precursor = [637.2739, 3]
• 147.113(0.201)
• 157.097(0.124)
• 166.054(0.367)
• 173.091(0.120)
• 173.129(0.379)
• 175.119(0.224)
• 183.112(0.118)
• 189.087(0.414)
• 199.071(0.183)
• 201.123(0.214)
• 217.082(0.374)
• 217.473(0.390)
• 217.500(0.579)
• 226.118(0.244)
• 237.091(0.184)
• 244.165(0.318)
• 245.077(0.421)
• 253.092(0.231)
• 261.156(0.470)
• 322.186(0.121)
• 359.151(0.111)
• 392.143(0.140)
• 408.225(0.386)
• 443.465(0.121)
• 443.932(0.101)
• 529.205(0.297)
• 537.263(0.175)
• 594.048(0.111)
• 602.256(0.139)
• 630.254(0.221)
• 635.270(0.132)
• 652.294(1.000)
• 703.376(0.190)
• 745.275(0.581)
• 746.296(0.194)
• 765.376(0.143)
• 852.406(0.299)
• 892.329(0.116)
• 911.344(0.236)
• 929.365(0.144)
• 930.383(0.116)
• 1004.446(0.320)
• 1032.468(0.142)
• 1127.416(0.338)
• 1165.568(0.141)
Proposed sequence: DTFEHDPSESIDEFNK
Confidence: very strong
Modified residues: none
Elemental formula: C82H116N20O33
Precursor mass error: -0.8 ppm
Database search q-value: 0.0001
Taxon: Homo sapiens
Measured neutral mass: 1908.800 Da
Order taken from the database: D1-T2, F3-H5, P7-S8
Ions assigned:
ion	m/z
y5	652.29
b6	745.28
y2	261.16
internal-DE	245.08
a2	189.09
y3	408.23
internal-SI-CO	173.13
b2	217.08
y7	852.41
internal-FEHD	529.21
internal-HD	253.09
b5	630.25
internal-SI	201.12
y1	147.11
b2-H2O	199.07
y4	537.26
b8	929.37
y6	765.38
internal-DEF	392.14
a5	602.26
y5-NH3	635.27
internal-SI-H2O	183.11

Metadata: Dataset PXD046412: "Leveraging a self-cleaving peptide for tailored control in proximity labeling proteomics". Source organism: Homo sapiens. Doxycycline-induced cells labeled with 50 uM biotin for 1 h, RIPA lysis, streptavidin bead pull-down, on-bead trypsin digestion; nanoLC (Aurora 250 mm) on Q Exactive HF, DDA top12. Proteins were cut into peptides with trypsin. Tandem mass spectra were obtained on Q Exactive HF. Fragments with a clear isotope pattern were recalculated as singly charged ions.